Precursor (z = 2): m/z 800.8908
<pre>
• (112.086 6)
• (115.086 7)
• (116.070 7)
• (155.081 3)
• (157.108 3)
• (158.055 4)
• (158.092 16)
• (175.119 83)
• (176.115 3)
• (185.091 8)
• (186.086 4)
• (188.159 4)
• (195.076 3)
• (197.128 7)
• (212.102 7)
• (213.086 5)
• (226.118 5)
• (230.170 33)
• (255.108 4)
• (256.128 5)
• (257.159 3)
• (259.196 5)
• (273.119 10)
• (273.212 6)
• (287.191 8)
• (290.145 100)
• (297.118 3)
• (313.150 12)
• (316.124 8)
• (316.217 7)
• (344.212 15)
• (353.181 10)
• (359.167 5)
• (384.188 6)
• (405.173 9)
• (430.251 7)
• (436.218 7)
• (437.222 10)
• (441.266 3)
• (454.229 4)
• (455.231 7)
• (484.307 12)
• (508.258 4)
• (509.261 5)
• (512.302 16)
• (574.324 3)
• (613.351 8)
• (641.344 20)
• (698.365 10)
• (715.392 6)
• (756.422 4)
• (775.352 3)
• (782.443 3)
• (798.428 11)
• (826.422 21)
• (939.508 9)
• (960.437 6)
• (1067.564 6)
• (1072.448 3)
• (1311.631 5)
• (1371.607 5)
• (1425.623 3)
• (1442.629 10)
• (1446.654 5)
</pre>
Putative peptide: (tmt)-GGPAEGQLQEN(deam)DR
ID confidence: confident, 99%
Competing matches: none
PTMs: a TMT 6/10/11-plex tag on the N-terminus and deamidation on N11; Bond coverage: 12 of 12; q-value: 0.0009; Source protein: Tight junction protein 1 (TJP1, Q07157); Protein's organism: Homo sapiens; Order taken from the database: none
Peak identities: 112.09: R-NH3 immonium; 155.08: internal GP; 157.11: y1-H2O; 158.09: y1-NH3; 175.12: y1; 186.09: internal GQ; 226.12: internal GPA; 230.17: tag ion; 259.20: a1; 273.12: y2-NH3; 287.19: b1; 290.15: y2; 316.22: a2; 344.21: b2; 405.17: y3; 441.27: b3; 484.31: a4; 512.30: b4; 613.35: a5; 641.34: b5; 698.37: b6; 775.35: y6; 798.43: a7; 826.42: b7; 939.51: b8; 960.44: y8; 1067.56: b9; 1072.45: y9-NH3; 1311.63: b11

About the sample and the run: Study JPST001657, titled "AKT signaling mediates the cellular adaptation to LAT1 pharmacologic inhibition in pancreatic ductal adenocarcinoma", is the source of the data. Material from Homo sapiens was analysed. Sample conditions: strain: MIA PaCa-2; material: cells. Enzyme: trypsin. The data come from Q Exactive.